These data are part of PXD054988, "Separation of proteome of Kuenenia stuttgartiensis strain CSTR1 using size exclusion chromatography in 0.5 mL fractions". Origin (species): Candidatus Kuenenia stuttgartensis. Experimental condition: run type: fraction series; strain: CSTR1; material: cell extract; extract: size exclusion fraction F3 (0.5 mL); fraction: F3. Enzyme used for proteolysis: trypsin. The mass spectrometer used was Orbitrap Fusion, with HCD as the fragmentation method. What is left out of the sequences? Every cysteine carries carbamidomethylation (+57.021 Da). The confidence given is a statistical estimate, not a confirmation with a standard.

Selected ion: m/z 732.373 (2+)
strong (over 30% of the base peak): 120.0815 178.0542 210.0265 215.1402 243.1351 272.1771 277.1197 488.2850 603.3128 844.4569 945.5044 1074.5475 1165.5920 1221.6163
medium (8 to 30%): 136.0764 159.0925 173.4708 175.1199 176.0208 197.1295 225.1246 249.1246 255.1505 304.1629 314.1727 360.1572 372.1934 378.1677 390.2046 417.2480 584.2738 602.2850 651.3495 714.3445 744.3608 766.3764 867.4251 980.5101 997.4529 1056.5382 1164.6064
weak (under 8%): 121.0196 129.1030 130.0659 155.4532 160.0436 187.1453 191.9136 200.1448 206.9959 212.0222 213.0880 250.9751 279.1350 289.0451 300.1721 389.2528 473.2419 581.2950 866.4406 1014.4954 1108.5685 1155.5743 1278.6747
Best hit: EIFETIQDALER, very high, 99%
Mods: none; Molecular formula: C64H102N16O23; Explained intensity: 59%; Cleavages seen: 9 of 11; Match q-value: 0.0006; Taxon: Kuenenia stuttgartiensis; Observed mass: 1462.731 Da; Stretches of unproven order: E1-I2, I6-Q7
Peaks accounted for:
| m/z | ion |
|---|---|
| 175.1199 | y(1) |
| 304.1629 | y(2) |
| 417.2480 | y(3) |
| 488.2850 | y(4) |
| 603.3128 | y(5) |
| 844.4569 | y(7) |
| 945.5044 | y(8) |
| 1074.5475 | y(9) |
| 1221.6163 | y(10) |
| 243.1351 | b(2) |
| 390.2046 | b(3) |
| 714.3445 | y(6)-NH3 |
| 1056.5382 | y(9)-H2O |
| 225.1246 | b(2)-H2O |
| 372.1934 | b(3)-H2O |
| 602.2850 | b(5)-H2O |
| 215.1402 | a(2) |
| 249.1246 | FE-CO internal |
| 277.1197 | FE internal |
| 314.1727 | ALE internal |
| 360.1572 | FET-H2O internal |
| 378.1677 | FET internal |
| 120.0815 | imm F |
Likely also present: WLGGALTNFDTIR [z=2] - b(2) 300.1721, y(3) 389.2528, y(5) 651.3495, y(7) 866.4406, y(11) 1164.6064